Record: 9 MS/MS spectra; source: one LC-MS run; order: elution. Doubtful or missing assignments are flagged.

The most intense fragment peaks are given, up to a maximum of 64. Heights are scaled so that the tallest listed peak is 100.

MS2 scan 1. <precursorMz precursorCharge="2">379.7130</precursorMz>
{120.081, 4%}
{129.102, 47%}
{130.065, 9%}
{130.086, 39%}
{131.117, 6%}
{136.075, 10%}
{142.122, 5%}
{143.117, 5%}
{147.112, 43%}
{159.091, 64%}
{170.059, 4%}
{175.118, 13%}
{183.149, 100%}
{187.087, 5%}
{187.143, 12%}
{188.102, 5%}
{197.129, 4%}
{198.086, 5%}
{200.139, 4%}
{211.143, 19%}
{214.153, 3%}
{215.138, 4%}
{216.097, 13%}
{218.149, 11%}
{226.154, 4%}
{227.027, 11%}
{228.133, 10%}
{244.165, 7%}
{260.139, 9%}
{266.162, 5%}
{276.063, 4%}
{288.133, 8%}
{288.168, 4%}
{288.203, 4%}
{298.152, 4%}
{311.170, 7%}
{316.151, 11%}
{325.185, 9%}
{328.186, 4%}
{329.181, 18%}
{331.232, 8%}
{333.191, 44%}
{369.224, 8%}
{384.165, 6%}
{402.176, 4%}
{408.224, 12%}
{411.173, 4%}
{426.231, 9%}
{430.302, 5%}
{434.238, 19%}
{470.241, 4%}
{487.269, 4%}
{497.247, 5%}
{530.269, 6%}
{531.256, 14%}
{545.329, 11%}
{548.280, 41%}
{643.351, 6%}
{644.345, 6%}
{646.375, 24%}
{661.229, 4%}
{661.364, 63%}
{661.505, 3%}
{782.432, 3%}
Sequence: NLPTASR 0.25 or LPC[+57.0215]VAAK 0.20 or another sequence or form 0.55
More than one peptide fits the precursor and some of the fragments.
Identified fragments (best match): 175.118: y1, 200.139: a2, 228.133: b2, 325.185: b3, 333.191: y3, 408.224: b4-H2O, 426.231: b4, 434.238: y4

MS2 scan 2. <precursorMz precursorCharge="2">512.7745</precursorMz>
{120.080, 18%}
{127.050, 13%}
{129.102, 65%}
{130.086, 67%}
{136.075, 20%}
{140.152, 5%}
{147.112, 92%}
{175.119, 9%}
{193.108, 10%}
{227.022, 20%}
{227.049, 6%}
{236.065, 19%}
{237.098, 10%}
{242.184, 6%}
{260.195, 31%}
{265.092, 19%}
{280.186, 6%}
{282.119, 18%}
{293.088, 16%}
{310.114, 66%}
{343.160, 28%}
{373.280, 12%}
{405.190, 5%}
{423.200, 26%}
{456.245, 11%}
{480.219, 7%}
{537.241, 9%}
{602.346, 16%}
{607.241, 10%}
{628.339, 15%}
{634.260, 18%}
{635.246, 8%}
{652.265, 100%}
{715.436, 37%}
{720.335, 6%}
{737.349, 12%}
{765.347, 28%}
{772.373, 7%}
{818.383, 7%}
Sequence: [+57.0215]-DHINDIIK 0.55 or DH[+57.0215]INDIIK 0.15 or another sequence or form 0.30
Positional isomers that this scan does not fully resolve.
Identified fragments (best match): 129.102: y1-H2O, 130.086: y1-NH3, 147.112: y1, 242.184: y2-H2O, 260.195: y2, 282.119: a2, 310.114: b2, 343.160: int(IND), 373.280: y3, 405.190: b3-H2O, 423.200: b3, 456.245: int(INDI), 480.219: int(HIND), 537.241: b4, 602.346: y5, 634.260: b5-H2O, 635.246: b5-NH3, 652.265: b5, 715.436: y6, 765.347: b6

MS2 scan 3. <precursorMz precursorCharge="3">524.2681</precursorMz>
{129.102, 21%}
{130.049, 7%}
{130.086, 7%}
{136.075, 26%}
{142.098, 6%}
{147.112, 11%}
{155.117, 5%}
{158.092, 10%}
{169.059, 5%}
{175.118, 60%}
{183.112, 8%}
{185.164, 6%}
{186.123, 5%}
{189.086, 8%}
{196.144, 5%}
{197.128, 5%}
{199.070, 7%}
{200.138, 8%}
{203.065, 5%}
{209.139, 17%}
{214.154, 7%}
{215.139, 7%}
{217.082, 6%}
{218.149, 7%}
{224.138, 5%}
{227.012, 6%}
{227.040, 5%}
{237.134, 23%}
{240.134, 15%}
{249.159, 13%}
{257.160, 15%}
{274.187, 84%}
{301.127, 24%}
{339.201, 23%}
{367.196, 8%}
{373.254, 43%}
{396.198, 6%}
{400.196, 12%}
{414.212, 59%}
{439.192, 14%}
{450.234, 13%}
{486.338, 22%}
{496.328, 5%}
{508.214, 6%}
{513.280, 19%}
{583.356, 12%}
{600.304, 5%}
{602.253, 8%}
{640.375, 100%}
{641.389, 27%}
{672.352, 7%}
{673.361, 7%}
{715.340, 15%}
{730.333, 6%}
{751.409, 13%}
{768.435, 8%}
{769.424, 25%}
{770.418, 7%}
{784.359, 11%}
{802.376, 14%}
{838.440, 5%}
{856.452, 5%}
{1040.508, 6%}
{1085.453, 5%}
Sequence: LYHVSDSEGN[-17.0265]LVVR 0.75 or another sequence or form 0.25
Identified fragments: 136.075: imm Y, 158.092: y1-NH3, 175.118: y1, 189.086: int(SE-CO), 199.070: int(SE-H2O), 203.065: int(SD), 209.139: int(HV-CO), 217.082: int(SE), 237.134: int(HV), 249.159: a2, 257.160: y2-NH3, 274.187: y2, 301.127: int(YH), 367.196: int(GN[-17.0265]LV), 373.254: y3, 396.198: b3-H2O, 400.196: int(YHV), 414.212: b3, 439.192: int(HVSD), 486.338: y4, 513.280: b4, 583.356: y5, 640.375: y6, 715.340: b6, 751.409: y7-H2O, 769.424: y7, 784.359: b7-H2O, 802.376: b7, 838.440: y8-H2O, 856.452: y8, 1040.508: y10-H2O, 1085.453: b10

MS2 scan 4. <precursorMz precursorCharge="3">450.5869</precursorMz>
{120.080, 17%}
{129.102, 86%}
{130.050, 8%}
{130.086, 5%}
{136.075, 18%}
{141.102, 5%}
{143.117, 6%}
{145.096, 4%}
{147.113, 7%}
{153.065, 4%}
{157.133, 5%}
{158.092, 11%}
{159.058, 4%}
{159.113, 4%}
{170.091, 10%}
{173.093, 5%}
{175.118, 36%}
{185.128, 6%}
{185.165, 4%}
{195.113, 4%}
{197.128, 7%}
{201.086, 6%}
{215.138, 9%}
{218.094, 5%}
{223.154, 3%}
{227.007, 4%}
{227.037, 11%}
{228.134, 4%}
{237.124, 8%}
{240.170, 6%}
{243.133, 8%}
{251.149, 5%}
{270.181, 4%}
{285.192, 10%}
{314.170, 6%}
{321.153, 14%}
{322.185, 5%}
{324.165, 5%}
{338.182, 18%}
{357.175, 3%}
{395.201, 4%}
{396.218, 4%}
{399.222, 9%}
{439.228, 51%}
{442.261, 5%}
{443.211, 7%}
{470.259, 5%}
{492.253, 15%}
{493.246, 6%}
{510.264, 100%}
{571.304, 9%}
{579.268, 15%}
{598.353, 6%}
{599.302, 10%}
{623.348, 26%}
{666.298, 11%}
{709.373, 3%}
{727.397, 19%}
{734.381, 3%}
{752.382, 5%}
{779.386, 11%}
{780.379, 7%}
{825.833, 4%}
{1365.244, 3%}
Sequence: [+57.0215]-VKLEAEIATYR 0.70 or another sequence or form 0.30
Identified fragments: 129.102: a1, 136.075: imm Y, 145.096: int(AT-CO), 157.133: int(IA-CO), 158.092: y1-NH3, 173.093: int(AT), 175.118: y1, 185.128: int(IA), 201.086: int(EA), 215.138: int(LE-CO), 243.133: int(LE), 285.192: b2, 314.170: int(LEA), 321.153: y2-NH3, 338.182: y2, 439.228: y3, 442.261: int(KLEA), 443.211: int(LEAE), 492.253: y4-H2O, 510.264: y4, 598.353: b5, 623.348: y5, 727.397: b6, 734.381: y6-H2O

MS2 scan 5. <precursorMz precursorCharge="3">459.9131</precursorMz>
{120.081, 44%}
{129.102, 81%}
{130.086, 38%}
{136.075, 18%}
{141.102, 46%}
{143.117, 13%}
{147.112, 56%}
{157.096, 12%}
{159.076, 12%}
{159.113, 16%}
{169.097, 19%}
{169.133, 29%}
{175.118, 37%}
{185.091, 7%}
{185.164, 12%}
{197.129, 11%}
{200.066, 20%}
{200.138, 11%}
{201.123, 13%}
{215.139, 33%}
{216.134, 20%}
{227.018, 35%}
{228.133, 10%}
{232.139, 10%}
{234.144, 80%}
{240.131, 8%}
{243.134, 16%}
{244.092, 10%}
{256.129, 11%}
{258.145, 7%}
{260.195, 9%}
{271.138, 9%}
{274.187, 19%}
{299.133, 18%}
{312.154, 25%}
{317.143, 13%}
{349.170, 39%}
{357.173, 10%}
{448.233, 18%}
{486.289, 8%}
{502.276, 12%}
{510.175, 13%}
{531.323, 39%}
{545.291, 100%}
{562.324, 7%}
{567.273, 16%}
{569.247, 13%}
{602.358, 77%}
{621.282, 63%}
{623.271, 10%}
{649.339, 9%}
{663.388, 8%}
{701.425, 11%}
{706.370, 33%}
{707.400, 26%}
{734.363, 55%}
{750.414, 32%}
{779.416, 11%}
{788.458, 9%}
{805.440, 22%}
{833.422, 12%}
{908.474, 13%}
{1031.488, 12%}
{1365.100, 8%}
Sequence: IENLELVPVDSK plus a sodium ion in place of a proton (+21.982 Da), site not determined 0.90
Identified fragments: 129.102: y1-H2O, 130.086: y1-NH3, 147.112: y1, 215.139: a2, 216.134: y2-H2O, 234.144: y2, 243.134: b2, 312.154: int(PVD), 349.170: y3, 357.173: b3, 448.233: y4, 502.276: y9-H2O(2+), 545.291: y5, 621.282: b5, 706.370: a6, 734.363: b6, 805.440: a7, 833.422: b7, 908.474: y8

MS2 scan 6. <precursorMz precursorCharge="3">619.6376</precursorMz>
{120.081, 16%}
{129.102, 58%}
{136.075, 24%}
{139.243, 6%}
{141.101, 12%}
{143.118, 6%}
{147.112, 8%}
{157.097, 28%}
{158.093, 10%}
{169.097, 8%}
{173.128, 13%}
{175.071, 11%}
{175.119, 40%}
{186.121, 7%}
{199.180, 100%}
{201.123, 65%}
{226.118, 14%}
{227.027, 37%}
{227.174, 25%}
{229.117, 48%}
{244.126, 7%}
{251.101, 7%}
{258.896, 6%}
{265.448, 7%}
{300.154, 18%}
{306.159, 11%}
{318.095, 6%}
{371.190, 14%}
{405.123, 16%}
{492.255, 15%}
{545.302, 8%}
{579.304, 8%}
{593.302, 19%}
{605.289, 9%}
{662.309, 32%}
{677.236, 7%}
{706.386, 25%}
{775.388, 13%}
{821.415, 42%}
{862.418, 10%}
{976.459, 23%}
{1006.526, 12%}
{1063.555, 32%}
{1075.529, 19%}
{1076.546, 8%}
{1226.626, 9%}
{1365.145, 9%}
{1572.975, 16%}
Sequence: ILSSDDYGK[+57.0215]DLTSVMR 0.70 or another sequence or form 0.30
Identified fragments: 136.075: imm Y, 158.093: y1-NH3, 173.128: int(LS-CO), 175.071: int(SS), 175.119: y1, 199.180: a2, 201.123: int(LS), 227.174: b2, 229.117: int(DL), 306.159: y2, 405.123: int(SSDD), 492.255: y4, 593.302: y5, 605.289: y10-NH3(2+), 662.309: y11-H2O(2+), 706.386: y6, 821.415: y7, 1006.526: y8, 1063.555: y9, 1226.626: y10

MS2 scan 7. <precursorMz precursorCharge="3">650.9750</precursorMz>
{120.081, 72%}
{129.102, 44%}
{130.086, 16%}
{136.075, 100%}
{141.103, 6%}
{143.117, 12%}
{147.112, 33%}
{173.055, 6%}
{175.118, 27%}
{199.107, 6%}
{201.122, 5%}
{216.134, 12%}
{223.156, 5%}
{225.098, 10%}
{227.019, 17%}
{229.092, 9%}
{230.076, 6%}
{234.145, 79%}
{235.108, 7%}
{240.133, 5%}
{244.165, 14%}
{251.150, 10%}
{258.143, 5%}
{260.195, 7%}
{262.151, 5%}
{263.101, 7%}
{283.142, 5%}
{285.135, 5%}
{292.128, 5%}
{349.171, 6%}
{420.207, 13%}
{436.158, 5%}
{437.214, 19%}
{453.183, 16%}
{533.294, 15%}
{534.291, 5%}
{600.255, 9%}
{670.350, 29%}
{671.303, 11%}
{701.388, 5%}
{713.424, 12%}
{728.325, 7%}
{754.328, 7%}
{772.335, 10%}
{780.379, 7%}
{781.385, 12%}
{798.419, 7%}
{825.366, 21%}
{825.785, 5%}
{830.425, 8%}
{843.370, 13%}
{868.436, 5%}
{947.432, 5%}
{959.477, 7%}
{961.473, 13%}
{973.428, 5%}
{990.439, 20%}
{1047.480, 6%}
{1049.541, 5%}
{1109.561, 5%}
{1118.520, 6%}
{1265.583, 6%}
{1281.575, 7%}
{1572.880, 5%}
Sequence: [+43.0058]-ANSHFATAFYQHLADSK 0.85 or another sequence or form 0.15
Identified fragments: 120.081: imm F, 129.102: y1-H2O, 130.086: y1-NH3, 136.075: imm Y, 147.112: y1, 216.134: y2-H2O, 223.156: int(HL-CO), 225.098: int(SH), 229.092: b2, 234.145: y2, 251.150: int(HL), 258.143: y5-H2O(2+), 285.135: int(HF), 292.128: int(YQ), 349.171: y3, 420.207: y4, 436.158: b4-NH3, 437.214: int(HLAD), 453.183: b4, 533.294: y5, 600.255: b5, 670.350: y6, 754.328: b7-H2O, 772.335: b7, 781.385: y7-NH3, 798.419: y7, 825.366: b8-H2O, 843.370: b8, 961.473: y8, 990.439: b9, 1281.575: b11

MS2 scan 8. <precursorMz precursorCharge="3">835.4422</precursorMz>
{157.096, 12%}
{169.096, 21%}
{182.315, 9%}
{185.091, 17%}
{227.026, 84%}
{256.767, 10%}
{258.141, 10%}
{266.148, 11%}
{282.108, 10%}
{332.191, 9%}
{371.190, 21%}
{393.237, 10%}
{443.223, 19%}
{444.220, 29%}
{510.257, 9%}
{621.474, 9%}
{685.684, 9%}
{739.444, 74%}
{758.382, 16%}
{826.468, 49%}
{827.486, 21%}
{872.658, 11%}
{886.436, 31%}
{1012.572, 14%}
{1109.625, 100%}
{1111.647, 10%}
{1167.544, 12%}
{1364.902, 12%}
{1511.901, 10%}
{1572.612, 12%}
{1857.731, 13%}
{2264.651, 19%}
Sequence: SGIGQPAFQPDSPLPSVSPALSPVR 0.90
Identified fragments: 157.096: int(SP-CO), 169.096: int(PA), 185.091: int(SP), 258.141: b3, 371.190: int(PSVS), 443.223: b5, 444.220: int(QPAF), 739.444: y7, 758.382: b8, 826.468: y8, 886.436: b9, 1012.572: y10, 1109.625: y11, 1167.544: b12-H2O

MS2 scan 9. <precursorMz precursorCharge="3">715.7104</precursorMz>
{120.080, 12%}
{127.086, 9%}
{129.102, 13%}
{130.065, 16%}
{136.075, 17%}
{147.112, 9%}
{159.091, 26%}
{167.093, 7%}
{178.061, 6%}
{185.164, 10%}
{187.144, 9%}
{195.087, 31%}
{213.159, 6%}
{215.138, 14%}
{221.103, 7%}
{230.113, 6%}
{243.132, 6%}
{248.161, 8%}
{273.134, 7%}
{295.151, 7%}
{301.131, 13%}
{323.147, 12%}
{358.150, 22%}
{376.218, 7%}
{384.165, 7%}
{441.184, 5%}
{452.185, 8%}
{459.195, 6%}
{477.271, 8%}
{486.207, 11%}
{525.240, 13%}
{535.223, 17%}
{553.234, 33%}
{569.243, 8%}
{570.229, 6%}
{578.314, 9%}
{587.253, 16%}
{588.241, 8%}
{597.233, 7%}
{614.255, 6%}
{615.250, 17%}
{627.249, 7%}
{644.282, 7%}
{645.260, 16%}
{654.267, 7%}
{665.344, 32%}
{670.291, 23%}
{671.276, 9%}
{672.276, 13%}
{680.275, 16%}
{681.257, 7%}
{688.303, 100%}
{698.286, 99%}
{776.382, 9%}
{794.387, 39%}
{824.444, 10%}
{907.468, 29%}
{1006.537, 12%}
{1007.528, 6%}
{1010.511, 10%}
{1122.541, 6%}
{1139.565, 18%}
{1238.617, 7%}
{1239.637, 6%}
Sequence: LTGLHK[+43.0058]MWEVLESTTQTK 0.85 or another sequence or form 0.15
Identified fragments: 129.102: y1-H2O, 147.112: y1, 159.091: imm W, 187.144: a2, 215.138: b2, 248.161: y2, 376.218: y3, 477.271: y4, 578.314: y5, 665.344: y6, 776.382: y7-H2O, 794.387: y7, 824.444: b7, 907.468: y8, 1006.537: y9, 1010.511: b8, 1122.541: b9-NH3, 1139.565: b9, 1238.617: b10

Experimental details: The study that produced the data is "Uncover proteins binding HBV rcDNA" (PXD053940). The sample derives from Homo sapiens. Biotinylated HBV rcDNA on streptavidin magnetic beads incubated 5 min with HepG2-NTCP-K7 extract; washed, proteins eluted in 8 M urea, digested; LC-MS/MS on Orbitrap Exploris 480. The sample: strain: HepG2-NTCP-K7; material: cell extract; time: 5 min; extract: streptavidin bead pull-down, urea elution. Digestion enzyme: trypsin. Measured on Orbitrap Exploris 480 (HCD).